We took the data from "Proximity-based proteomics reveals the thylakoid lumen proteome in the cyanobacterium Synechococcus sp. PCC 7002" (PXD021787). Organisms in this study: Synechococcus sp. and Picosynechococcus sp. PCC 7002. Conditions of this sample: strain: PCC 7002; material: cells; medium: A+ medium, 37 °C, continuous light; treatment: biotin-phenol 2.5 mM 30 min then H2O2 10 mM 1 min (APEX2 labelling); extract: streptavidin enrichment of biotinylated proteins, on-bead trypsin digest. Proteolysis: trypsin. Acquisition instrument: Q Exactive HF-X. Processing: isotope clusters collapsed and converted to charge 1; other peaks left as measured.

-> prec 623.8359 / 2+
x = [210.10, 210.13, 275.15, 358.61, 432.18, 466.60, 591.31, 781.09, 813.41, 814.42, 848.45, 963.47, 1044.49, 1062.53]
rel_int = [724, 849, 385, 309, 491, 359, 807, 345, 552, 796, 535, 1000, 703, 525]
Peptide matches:
* IAVDEKSELSR [fairly confident]
Modifications: none
Calculated mass: 1245.6565 Da
Share of listed intensity explained: 34%
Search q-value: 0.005
Measured neutral mass: 1245.657 Da
Order not shown by the fragments: I1-A2, E5-K6, S7-R11
Identified fragments:
m/z 591.31: y5
m/z 848.45: y7 +EK
m/z 963.47: y8 +D
m/z 1062.53: y9 +V